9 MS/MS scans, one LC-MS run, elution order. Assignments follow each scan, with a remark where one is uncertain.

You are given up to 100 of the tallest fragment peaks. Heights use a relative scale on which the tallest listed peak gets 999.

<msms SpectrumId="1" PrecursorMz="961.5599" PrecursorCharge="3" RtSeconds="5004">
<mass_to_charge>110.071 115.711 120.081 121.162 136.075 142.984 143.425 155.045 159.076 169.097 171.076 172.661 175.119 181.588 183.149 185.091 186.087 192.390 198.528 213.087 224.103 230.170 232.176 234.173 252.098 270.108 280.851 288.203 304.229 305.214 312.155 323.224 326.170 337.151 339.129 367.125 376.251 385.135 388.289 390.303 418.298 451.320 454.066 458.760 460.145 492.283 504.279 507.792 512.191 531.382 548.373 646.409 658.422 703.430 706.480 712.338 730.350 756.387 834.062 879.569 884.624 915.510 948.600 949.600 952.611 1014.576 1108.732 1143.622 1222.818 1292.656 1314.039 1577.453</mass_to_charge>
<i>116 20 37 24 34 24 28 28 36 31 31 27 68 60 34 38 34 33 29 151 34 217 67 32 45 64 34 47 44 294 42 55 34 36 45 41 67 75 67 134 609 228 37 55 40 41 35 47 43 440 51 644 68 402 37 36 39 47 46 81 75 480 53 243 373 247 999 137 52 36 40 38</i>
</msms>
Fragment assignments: 451.320 y1 +K[TMTpro], 1108.732 y4 +PQK[TMTpro], 418.298 b1 +[TMTpro]-L, 531.382 b2 +L, 646.409 b3 +N[Deamidated], 703.430 b4 +G, 915.510 b6 +PD, 1014.576 b7 +V, 1143.622 b8 +E, 390.303 a1, 159.076 int. TG, 185.091 int. PD-CO, 213.087 int. PD, 270.108 int. N[Deamidated]GP, 312.155 int. PDV, 385.135 int. N[Deamidated]GPD, 658.422 int. PQK[TMTpro], 305.214 tag ion
Best match: [TMTpro]-LLN[Deamidated]GPDVETGTSTAIPQK[TMTpro]K[TMTpro] (prob. 99%)

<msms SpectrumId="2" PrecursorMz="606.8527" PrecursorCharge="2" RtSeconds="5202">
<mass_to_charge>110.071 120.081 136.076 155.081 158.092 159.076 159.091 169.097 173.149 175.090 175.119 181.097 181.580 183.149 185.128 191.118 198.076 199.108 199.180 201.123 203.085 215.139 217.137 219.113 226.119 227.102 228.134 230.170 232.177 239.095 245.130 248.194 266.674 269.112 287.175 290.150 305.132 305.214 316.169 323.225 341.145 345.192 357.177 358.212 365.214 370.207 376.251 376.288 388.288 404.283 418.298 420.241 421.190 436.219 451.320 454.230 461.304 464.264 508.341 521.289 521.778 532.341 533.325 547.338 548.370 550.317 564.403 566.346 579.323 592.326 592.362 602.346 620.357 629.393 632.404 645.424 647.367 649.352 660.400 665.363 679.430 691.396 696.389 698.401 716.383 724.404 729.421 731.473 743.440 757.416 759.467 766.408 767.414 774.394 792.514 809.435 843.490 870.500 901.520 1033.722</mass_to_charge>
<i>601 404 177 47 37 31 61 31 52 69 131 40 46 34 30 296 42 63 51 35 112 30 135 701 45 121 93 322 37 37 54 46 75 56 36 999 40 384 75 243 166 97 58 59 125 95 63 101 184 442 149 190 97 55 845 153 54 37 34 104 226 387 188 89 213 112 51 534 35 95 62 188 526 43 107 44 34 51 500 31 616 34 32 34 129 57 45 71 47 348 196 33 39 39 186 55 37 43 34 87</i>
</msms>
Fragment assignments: 451.320 y1 +K[TMTpro], 566.346 y2 +D, 679.430 y3 +I, 792.514 y4 +I, 219.113 b2 +AF, 290.150 b3 +A, 421.190 b4 +M, 191.118 a2, 316.169 int. AMI, 120.081 immonium F, 305.214 tag ion
Best match: AFAMIIDK[TMTpro] (prob. 99%)

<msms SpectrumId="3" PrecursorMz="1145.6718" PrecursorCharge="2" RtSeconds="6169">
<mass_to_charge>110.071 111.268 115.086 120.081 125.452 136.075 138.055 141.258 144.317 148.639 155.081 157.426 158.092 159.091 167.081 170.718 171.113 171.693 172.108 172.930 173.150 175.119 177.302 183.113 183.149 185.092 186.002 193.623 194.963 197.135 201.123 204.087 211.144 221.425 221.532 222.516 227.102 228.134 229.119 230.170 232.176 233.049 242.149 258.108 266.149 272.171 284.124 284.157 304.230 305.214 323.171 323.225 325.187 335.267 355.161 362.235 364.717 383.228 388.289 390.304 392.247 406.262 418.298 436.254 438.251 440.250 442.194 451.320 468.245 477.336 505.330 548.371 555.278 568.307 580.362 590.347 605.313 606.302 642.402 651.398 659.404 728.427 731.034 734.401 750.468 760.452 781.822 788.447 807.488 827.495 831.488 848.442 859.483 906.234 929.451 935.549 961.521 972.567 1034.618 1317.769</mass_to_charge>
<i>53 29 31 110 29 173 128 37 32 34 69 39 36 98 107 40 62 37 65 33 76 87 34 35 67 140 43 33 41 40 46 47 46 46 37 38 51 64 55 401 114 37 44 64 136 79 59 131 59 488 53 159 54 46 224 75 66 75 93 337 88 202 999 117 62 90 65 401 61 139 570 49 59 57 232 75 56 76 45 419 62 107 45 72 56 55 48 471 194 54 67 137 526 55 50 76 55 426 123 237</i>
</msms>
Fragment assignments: 451.320 y1 +K[TMTpro], 580.362 y2 +E, 651.398 y3 +A, 750.468 y4 +V, 807.488 y5 +G, 935.549 y6 +Q, 1034.618 y7 +V, 1317.769 y10 +PSV, 418.298 b1 +[TMTpro]-L, 505.330 b2 +S, 659.404 b4 +PG, 788.447 b5 +E, 859.483 b6 +A, 972.567 b7 +L, 390.304 a1, 477.336 a2, 760.452 a5, 831.488 a6, 155.081 int. PG, 167.081 int. SP-H2O, 171.113 int. VA, 183.149 int. LP-CO, 185.092 int. SP, 211.144 int. LP, 228.134 int. VQ, 258.108 int. GEA, 284.124 int. PGE, 355.161 int. PGEA, 383.228 int. PSVV, 468.245 int. PGEAL, 568.307 int. PSVVQG, 305.214 tag ion
Best match: [TMTpro]-LSPGEALPSVVQGVAEK[TMTpro] as its M+1 isotope (prob. 99%)

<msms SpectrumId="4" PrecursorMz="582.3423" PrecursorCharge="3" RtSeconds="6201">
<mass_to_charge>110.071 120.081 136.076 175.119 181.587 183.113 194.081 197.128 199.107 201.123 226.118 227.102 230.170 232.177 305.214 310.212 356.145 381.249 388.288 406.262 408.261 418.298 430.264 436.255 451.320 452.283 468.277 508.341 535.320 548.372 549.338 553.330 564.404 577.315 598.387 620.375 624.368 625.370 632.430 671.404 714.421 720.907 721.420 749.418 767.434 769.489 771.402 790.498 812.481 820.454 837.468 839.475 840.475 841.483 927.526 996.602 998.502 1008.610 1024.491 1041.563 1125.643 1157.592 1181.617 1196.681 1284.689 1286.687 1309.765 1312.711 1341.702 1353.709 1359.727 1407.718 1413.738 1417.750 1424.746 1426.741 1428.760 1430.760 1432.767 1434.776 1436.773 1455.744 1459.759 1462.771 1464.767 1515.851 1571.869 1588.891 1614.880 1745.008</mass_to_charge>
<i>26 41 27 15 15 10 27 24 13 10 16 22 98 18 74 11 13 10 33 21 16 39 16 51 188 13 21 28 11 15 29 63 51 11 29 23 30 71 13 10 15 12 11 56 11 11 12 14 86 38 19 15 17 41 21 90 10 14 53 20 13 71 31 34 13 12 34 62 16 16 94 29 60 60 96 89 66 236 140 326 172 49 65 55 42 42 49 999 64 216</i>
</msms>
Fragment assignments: 451.320 y1 +K[TMTpro], 564.404 y2 +L, 812.481 y4 +PE[Cation:Na], 996.602 y6 +AI, 1125.643 y7 +E, 1196.681 y8 +A, 1309.765 y9 +I, 436.255 b1 +[TMTpro]-M, 549.338 b2 +I, 620.375 b3 +A, 749.418 b4 +E, 820.454 b5 +A, 1181.617 b8 +IPE[Cation:Na], 408.261 a1, 721.420 a4, 1745.008 p, 305.214 tag ion
Best match: [TMTpro]-MIAEAIPELK[TMTpro] with a sodium ion in place of a proton (+21.982 Da) (unlocalised) (prob. 40%)

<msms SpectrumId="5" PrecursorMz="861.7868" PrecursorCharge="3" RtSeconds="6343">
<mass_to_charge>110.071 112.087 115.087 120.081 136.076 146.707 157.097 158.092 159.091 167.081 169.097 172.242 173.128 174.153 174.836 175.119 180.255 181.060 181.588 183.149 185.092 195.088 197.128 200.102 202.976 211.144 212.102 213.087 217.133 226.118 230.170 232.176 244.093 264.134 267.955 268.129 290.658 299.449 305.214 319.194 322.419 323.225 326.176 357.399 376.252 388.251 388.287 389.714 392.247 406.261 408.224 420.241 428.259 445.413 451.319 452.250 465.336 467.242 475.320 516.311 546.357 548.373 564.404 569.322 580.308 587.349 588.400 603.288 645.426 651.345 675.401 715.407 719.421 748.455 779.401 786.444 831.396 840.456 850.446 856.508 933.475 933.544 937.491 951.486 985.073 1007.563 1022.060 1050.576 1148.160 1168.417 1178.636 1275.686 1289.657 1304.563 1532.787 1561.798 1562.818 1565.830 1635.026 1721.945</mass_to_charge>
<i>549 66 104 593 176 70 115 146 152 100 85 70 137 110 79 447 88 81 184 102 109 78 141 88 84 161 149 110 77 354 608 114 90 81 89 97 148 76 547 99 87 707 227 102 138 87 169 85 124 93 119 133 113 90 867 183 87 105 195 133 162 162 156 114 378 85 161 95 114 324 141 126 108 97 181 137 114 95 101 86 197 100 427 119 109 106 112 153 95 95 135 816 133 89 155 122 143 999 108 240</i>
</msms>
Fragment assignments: 175.119 y1 +R, 719.421 y6, 937.491 y8 +SM, 1178.636 y10 +QL, 1275.686 y11 +P, 452.250 b1 +[TMTpro]-M[Oxidation], 580.308 b2 +Q, 651.345 b3 +A, 779.401 b4 +Q, 850.446 b5 +A, 951.486 b6 +T, 158.092 y1-NH3, 516.311 b2-CH4SO, 587.349 b3-CH4SO, 715.407 b4-CH4SO, 786.444 b5-CH4SO, 933.475 b6-H2O, 1289.657 b10-H2O, 226.118 int. GAP, 112.087 immonium R-NH3, 120.081 immonium F, 305.214 tag ion
Best match: [TMTpro]-M[Oxidation]QAQATVEGAPQLSMVGLFQR as its M+1 isotope (prob. 99%)

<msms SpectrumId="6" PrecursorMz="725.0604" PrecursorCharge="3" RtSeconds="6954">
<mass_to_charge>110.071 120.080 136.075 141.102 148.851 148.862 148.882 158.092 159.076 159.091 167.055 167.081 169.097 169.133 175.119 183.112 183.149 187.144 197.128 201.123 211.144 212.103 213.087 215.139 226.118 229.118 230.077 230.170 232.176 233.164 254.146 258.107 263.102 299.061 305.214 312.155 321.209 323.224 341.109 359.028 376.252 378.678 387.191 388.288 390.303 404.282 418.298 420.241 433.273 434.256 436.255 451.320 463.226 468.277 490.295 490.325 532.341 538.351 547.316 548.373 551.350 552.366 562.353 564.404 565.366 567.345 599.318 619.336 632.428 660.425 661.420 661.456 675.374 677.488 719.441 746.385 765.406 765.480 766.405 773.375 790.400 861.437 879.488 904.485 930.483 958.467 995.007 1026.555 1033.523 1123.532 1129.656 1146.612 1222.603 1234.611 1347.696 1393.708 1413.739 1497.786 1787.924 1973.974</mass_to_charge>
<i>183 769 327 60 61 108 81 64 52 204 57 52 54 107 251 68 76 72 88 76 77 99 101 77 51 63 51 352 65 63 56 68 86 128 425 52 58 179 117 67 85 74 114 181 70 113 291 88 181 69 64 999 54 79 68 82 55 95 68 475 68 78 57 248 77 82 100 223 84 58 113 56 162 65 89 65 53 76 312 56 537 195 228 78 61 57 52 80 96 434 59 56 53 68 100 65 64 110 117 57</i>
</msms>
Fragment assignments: 175.119 y1 +R, 904.485 y8, 1033.523 y9 +E, 1146.612 y10 +L, 376.252 b1 +[TMTpro]-A, 490.295 b2 +N, 619.336 b3 +E, 766.405 b4 +F, 879.488 b5 +I, 1026.555 b6 +F, 158.092 y1-NH3, 120.080 immonium F, 305.214 tag ion
Best match: [TMTpro]-ANEFIFLELNSSISQR as its M+1 isotope (prob. 95%)

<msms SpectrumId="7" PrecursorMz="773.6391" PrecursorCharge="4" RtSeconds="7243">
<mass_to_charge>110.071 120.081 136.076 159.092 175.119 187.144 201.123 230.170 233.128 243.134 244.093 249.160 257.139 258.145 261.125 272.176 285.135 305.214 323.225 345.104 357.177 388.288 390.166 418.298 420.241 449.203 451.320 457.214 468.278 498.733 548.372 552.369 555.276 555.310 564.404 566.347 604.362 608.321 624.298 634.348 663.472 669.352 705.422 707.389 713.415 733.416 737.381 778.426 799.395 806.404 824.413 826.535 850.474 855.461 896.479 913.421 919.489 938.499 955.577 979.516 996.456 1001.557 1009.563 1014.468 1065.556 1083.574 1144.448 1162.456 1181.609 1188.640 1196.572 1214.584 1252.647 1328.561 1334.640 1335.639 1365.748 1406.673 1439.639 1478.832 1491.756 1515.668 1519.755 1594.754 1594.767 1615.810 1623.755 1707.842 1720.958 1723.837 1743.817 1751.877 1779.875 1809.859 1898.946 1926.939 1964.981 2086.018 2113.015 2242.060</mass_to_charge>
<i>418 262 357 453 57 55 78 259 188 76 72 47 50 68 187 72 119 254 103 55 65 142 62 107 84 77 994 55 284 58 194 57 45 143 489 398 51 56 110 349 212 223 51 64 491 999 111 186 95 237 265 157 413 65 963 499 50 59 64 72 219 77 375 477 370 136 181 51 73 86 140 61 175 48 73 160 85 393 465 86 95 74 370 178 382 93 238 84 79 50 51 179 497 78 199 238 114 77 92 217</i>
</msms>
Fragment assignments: none
Best match: not identified

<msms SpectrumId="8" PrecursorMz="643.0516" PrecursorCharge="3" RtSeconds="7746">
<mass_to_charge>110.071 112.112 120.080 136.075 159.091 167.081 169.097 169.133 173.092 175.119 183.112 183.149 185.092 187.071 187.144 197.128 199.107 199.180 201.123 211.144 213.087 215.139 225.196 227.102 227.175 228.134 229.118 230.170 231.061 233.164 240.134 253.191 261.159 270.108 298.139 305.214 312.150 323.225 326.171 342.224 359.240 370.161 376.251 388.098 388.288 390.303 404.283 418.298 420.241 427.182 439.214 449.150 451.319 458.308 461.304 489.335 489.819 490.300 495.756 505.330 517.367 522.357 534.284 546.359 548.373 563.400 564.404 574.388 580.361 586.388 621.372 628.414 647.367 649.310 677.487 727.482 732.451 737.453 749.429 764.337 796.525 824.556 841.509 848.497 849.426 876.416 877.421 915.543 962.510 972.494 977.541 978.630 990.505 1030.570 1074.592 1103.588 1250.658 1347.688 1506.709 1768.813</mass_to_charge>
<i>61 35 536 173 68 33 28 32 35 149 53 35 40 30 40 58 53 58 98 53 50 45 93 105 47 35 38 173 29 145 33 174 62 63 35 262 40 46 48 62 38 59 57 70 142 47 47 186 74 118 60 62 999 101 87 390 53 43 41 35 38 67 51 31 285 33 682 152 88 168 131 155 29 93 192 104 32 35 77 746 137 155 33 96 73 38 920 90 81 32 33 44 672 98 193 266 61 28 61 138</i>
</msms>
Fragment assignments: 451.319 y1 +K[TMTpro], 564.404 y2 +L, 677.487 y3 +I, 824.556 y4 +F, 420.241 b1 +[TMTpro]-D, 534.284 b2 +N, 649.310 b3 +N[Deamidated], 764.337 b4 +D, 877.421 b5 +L, 990.505 b6 +L, 1103.588 b7 +L, 1250.658 b8 +F, 972.494 b6-H2O, 849.426 a5, 962.510 a6, 199.180 int. LL-CO, 201.123 int. DL-CO, 227.175 int. LL, 229.118 int. DL, 231.061 int. N[Deamidated]D, 233.164 int. LF-CO, 261.159 int. LF, 120.080 immonium F, 305.214 tag ion
Best match: [TMTpro]-DNN[Deamidated]DLLLFILK[TMTpro] (prob. 95%)

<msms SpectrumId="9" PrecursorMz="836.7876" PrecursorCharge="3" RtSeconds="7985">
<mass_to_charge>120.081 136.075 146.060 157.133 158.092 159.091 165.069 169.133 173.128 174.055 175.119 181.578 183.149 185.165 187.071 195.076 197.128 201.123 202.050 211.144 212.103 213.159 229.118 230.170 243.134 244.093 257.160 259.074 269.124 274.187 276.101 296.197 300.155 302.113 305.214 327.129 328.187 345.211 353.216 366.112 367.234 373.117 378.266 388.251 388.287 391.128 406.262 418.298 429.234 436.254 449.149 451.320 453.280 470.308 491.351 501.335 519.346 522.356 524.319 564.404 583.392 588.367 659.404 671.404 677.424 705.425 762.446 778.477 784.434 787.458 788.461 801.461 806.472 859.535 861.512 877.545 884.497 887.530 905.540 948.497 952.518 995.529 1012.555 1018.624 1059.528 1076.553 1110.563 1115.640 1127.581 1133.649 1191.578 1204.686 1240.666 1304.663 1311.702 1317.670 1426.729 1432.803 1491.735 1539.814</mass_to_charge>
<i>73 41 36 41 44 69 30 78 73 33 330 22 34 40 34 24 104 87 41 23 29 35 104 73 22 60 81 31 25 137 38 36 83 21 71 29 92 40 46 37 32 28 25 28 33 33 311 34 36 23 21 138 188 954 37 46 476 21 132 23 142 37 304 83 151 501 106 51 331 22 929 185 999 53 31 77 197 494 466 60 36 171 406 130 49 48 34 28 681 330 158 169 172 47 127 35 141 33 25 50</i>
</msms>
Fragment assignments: 175.119 y1 +R, 274.187 y2 +V, 470.308 y4 +PV, 583.392 y5 +L, 801.461 y6 +W[Dioxidation], 948.497 y7 +M[Oxidation], 1076.553 y8 +Q, 1191.578 y9 +D, 1304.663 y10 +I, 406.262 b1 +[TMTpro]-T, 519.346 b2 +L, 705.425 b3 +W, 806.472 b4 +T, 905.540 b5 +V, 1018.624 b6 +L, 1133.649 b7 +D, 1204.686 b8 +A, 1432.803 b10 +ID, 158.092 y1-NH3, 257.160 y2-NH3, 453.280 y4-NH3, 784.434 y6-NH3, 884.497 y7-CH4SO, 1012.555 y8-CH4SO, 1059.528 y8-NH3, 1127.581 y9-CH4SO, 1240.666 y10-CH4SO, 1311.702 y11-CH4SO, 1426.729 y12-CH4SO, 1539.814 y13-CH4SO, 501.335 b2-H2O, 788.461 b4-H2O, 887.530 b5-H2O, 1115.640 b7-H2O, 378.266 a1, 491.351 a2, 677.424 a3, 778.477 a4, 877.545 a5, 169.133 int. PV-CO, 173.128 int. TV-CO, 183.149 int. LP-CO, 185.165 int. VL-CO, 187.071 int. DA, 197.128 int. PV, 201.123 int. TV, 211.144 int. LP, 213.159 int. VL, 229.118 int. LD, 244.093 int. DQ, 276.101 int. QM[Oxidation], 296.197 int. PVV, 300.155 int. LDA, 328.187 int. VLD, 366.112 int. M[Oxidation]W[Dioxidation], 391.128 int. DQM[Oxidation], 429.234 int. TVLD, 159.091 immonium W, 305.214 tag ion
Best match: [TMTpro]-TLWTVLDAIDQM[Oxidation]W[Dioxidation]LPVVR (prob. 90%)

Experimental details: Derived from Mus musculus. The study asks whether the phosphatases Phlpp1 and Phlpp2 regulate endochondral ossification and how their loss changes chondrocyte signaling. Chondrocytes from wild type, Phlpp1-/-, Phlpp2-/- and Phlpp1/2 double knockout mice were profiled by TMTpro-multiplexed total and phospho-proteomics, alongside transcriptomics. For digestion, trypsin was used. Which instrument? Orbitrap Fusion Lumos.